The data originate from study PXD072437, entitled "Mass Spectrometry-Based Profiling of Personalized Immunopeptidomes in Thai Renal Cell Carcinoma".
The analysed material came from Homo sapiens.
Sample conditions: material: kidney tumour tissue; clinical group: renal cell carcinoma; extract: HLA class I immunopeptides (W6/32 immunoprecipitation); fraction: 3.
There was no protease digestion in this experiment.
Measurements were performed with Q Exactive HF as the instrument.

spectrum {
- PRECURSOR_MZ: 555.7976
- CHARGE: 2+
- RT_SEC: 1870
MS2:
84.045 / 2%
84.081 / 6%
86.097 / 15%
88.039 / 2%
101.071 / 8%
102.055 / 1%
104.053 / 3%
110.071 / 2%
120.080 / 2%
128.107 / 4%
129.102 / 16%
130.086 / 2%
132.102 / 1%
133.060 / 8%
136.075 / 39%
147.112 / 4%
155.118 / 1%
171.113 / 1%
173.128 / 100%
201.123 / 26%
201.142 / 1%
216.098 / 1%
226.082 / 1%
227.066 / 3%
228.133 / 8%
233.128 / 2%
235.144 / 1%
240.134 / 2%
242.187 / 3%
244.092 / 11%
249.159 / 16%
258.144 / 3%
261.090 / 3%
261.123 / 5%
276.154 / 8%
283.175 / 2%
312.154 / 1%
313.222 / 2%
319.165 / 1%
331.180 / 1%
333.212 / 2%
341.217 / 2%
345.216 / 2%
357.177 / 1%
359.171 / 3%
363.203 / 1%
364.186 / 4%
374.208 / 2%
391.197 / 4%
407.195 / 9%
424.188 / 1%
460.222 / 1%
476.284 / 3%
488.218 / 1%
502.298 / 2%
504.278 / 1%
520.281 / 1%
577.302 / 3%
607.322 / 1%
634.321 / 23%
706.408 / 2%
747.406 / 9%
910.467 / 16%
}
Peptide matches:
1) TVYIGGLMEK, probability 99%
Mods: none | Calculated monoisotopic mass: 1109.5791 Da | Error: +1.4 ppm | Share of listed intensity explained: 76% | Cleavages seen: 8 of 9 | From protein: UDP-glucuronosyltransferase 3A1 (UGT3A1, Q6NUS8) | Position in protein: 265-274 | Organism: Homo sapiens | Precursor neutral mass: 1109.581 Da
Annotated peaks:
y1: 147.112
y2: 276.154
y3: 407.195
y4: 520.281
y5: 577.302
y6: 634.321
y7: 747.406
y7++: 374.208
y8: 910.467
b2: 201.123
b3: 364.186
y1-H2O: 129.102
y1-NH3: 130.086
y2-H2O: 258.144
a2: 173.128
int IG: 171.113
int IGG: 228.133
int ME: 261.090
int IGGL: 341.217
int GGLM: 359.171
int YIGG: 391.197
E-H2O immonium: 84.045
K-NH3 immonium: 84.081
L/I immonium: 86.097
E immonium: 102.055
M immonium: 104.053
Y immonium: 136.075